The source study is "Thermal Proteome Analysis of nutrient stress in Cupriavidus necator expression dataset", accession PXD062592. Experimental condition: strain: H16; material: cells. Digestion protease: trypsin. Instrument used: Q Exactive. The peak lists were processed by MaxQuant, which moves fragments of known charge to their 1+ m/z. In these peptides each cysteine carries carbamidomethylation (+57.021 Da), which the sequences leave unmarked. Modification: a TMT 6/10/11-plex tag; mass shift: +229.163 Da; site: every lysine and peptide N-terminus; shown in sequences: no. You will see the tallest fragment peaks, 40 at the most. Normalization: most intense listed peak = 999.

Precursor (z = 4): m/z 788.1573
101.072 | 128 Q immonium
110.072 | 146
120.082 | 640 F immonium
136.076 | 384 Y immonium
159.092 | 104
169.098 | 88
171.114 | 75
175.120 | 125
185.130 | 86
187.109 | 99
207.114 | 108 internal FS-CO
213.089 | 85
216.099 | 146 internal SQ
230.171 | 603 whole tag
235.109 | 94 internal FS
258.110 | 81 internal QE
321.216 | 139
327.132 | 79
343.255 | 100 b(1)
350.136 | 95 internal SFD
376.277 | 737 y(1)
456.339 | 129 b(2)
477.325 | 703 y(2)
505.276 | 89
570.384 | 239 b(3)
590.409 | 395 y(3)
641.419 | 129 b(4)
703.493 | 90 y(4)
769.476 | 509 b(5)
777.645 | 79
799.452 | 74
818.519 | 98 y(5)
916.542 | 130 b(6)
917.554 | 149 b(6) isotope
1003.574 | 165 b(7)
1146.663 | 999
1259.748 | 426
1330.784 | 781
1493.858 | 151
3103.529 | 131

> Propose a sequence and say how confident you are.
{"LINAQFSQSQESAADDYSFDLLTK": "99%"}

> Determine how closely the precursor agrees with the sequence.
Error in ppm: +1.0 (calculated m/z 788.1565).

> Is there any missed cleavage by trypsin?
There are none.

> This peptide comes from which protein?
Zn-dependent protease with chaperone function (htpX1, Q0K9K3), residues 200 to 223 (not unique: other genes encoding it, 1).